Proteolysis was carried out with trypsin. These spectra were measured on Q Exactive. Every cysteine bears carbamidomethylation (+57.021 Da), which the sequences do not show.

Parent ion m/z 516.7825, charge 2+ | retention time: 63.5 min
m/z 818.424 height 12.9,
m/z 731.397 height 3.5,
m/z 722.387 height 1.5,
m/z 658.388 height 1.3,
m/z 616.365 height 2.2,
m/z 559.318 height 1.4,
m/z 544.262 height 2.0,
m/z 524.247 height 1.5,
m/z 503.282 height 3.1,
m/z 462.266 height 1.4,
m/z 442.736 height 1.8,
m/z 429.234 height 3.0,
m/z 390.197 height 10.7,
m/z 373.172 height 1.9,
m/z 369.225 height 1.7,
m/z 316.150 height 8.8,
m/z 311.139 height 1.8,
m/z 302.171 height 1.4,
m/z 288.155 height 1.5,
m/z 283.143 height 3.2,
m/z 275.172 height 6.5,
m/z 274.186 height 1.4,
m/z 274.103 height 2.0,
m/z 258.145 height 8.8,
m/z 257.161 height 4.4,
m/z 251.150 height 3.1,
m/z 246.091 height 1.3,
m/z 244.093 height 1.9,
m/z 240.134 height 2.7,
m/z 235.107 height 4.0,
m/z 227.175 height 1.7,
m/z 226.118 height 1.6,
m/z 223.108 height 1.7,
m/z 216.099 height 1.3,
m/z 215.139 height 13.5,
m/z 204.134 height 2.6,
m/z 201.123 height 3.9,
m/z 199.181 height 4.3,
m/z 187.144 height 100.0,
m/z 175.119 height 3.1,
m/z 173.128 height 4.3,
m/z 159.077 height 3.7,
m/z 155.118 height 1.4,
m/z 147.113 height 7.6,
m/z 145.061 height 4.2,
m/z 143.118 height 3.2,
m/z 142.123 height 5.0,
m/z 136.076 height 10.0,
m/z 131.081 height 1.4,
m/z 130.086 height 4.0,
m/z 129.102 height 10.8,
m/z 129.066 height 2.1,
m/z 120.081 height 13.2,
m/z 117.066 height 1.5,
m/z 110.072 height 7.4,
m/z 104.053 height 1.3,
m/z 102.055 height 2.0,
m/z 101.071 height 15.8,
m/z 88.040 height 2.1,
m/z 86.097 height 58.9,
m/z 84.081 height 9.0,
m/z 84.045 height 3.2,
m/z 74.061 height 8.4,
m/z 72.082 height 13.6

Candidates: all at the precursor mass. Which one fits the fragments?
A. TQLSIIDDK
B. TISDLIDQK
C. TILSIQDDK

Candidate B: TISDLIDQK.

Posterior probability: 99%
Fragment assignments: y1 = 147.113, y2 = 275.172, y3 = 390.197, y4 = 503.282, y5 = 616.365, y6 = 731.397, y7 = 818.424, b2 = 215.139, b3 = 302.171, y1-H2O = 129.102, y1-NH3 = 130.086, y2-H2O = 257.161, y2-NH3 = 258.145, y3-NH3 = 373.172, a1 = 74.061, a2 = 187.144, IS-CO internal = 173.128, LI-CO internal = 199.181, IS internal = 201.123, DQ-CO internal = 216.099, LI internal = 227.175, DQ internal = 244.093, ISD internal = 316.150, ISDL internal = 429.234, Q-NH3 immonium = 84.045, K-NH3 immonium = 84.081, L/I immonium = 86.097, D immonium = 88.040, Q immonium = 101.071